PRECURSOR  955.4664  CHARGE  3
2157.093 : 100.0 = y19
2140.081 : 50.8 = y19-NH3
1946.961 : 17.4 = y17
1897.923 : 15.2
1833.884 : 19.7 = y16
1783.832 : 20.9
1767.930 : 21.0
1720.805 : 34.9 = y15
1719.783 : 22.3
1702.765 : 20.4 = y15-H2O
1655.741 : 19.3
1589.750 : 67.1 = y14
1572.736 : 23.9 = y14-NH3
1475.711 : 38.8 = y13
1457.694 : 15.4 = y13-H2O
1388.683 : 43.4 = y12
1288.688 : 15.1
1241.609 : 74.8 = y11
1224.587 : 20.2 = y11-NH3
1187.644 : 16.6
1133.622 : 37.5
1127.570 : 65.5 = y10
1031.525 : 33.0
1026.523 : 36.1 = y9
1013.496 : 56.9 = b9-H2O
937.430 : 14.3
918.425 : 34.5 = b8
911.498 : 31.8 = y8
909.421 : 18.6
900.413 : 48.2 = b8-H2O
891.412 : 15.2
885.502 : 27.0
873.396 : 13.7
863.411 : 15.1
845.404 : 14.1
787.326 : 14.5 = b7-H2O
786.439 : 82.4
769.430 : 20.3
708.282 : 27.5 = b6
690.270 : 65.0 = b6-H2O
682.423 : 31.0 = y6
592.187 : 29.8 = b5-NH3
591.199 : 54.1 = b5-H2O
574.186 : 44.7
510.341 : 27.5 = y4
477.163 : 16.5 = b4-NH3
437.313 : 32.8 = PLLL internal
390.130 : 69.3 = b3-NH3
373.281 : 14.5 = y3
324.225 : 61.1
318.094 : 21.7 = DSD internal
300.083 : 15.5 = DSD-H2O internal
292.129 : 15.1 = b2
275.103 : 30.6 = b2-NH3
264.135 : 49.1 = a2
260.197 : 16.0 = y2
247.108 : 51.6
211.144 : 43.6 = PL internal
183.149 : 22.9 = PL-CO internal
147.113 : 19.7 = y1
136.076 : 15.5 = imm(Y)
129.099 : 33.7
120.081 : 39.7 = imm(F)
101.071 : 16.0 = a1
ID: QYDSDVPLLLMNSFNTDNDTAHLIK (0.99)
Modifications: none
Monoisotopic mass: 2863.3698 Da
Precursor error: +2.6 ppm
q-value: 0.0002

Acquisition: Digestion was done with trypsin.